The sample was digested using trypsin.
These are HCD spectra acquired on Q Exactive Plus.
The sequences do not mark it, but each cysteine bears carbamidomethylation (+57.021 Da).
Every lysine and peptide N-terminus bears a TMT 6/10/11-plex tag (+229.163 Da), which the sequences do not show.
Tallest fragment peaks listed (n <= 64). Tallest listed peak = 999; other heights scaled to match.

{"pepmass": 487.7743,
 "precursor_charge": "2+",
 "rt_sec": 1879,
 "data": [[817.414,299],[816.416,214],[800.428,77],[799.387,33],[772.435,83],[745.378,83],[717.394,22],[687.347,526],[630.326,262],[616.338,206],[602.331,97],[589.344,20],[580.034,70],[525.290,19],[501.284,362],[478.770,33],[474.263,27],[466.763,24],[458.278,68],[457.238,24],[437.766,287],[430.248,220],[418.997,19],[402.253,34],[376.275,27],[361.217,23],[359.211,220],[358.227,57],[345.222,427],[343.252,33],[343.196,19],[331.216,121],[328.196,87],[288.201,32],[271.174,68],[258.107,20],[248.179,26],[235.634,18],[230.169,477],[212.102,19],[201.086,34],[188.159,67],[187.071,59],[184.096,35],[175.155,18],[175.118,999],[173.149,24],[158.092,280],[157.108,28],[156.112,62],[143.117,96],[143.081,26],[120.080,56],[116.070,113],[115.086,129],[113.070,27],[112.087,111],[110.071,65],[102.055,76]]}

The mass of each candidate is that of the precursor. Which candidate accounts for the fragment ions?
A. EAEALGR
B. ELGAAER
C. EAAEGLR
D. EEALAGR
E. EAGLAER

EAAEGLR (C).

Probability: 0.99
Annotated peaks: imm E (102.055) | imm R-NH3 (112.087) | int AA-CO (115.086) | int AA (143.081) | y1-H2O (157.108) | y1-NH3 (158.092) | y1 (175.118) | int EG (187.071) | int AE (201.086) | cleaved tag (230.169) | int AEG (258.107) | y2-NH3 (271.174) | y2 (288.201) | y3-NH3 (328.196) | a1 (331.216) | y3 (345.222) | b1 (359.211) | a2 (402.253) | b2 (430.248) | y4-NH3 (457.238) | y4 (474.263) | prec-H2O++ (478.770) | b3 (501.284) | a4 (602.331) | y6 (616.338) | b4 (630.326) | b5 (687.347) | a6 (772.435) | b6 (800.428)